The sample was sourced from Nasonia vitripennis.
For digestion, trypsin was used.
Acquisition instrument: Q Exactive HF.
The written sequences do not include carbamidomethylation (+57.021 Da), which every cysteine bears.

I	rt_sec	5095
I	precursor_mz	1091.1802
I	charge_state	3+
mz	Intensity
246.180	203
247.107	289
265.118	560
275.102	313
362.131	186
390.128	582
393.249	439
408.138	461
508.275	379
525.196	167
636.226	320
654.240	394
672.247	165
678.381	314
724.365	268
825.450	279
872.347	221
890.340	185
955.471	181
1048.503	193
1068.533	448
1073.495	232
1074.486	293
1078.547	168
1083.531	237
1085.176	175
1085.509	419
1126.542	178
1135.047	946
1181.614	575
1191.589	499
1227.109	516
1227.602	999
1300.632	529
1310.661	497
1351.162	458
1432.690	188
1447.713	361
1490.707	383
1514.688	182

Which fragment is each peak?
1227.602: y21(2+) M+1, 1135.047: y19(2+), 390.128: b3-18, 1181.614: y10, 265.118: a2, 1300.632: y22(2+), 1227.109: y21(2+), 1191.589: y20(2+), 1310.661: y11, 408.138: b3, 1351.162: y23(2+), 1068.533: y9, 393.249: y3, 1085.509: p-17(3+), 654.240: b5-18, 508.275: y4, 1447.713: y12, 678.381: y6, 275.102: b2-18, 825.450: y7, 724.365: y12(2+), 872.347: b7-18, 246.180: y2, 1432.690: y24(2+), 1085.176: p-18(3+), 672.247: b5

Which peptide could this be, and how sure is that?
EYDYTFAISSKDEFQHELNEFGIDFVK (confidence 99%)

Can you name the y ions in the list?
y2, y3, y4, y6, y7, y9, y10, y11, y12, y19, y20, y21, y22, y23 and y24.